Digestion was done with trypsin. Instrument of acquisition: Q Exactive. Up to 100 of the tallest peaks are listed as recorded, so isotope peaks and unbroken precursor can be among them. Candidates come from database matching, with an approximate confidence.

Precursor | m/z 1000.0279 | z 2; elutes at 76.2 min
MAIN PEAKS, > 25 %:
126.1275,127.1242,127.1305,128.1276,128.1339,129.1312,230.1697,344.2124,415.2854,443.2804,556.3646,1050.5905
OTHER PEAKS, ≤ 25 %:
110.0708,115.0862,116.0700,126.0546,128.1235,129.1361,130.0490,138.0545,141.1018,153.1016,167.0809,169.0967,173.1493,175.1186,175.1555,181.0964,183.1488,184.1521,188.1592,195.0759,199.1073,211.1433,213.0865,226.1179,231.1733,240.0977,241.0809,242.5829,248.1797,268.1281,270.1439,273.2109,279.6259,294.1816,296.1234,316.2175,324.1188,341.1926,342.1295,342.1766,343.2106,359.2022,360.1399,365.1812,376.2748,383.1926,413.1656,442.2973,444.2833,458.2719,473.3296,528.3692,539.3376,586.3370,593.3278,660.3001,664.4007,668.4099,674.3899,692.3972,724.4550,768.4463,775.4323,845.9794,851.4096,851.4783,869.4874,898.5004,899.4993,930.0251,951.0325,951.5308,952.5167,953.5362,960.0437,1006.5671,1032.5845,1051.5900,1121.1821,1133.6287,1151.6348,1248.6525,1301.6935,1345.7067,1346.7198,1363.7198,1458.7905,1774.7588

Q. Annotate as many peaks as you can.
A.
126.1275: tag reporter
127.1242: tag reporter
127.1305: tag reporter
128.1235: tag reporter
128.1276: tag reporter
128.1339: tag reporter
129.1312: tag reporter
129.1361: tag reporter
175.1186: y(1)
181.0964: TP-H2O internal
183.1488: IP-CO internal
199.1073: TP internal
211.1433: IP internal
213.0865: PD internal
230.1697: intact tag
231.1733: intact tag M+1
316.2175: a(1)
341.1926: y(3)-H2O
342.1766: y(3)-NH3
344.2124: b(1)
359.2022: y(3)
383.1926: PPST internal
415.2854: a(2)
443.2804: b(2)
444.2833: b(2) M+1
458.2719: y(4)
528.3692: a(3)
539.3376: b(3)-NH3
556.3646: b(3)
593.3278: PPSTPL internal
668.4099: y(6)
768.4463: b(5)
851.4783: b(6)-H3PO4
951.0325: p-H3PO4²⁺
951.5308: p-H3PO4²⁺ M+1
953.5362: y(9)
1032.5845: y(10)-H2O
1050.5905: y(10)
1051.5900: y(10) M+1
1133.6287: y(11)-H3PO4
1248.6525: y(12)-H3PO4
1345.7067: y(13)-H3PO4
1346.7198: y(13)-H3PO4 M+1
1458.7905: y(14)-H3PO4

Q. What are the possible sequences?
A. (tmt)-NVIPDT(ph)PPSTPLVPSR
Match probability: 0.98

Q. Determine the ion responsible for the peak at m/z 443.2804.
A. Identity of m/z 443.2804: b(2) - the first 2 residues (NV), charge 1+.

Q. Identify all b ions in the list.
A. b1, b2, b3 and b5.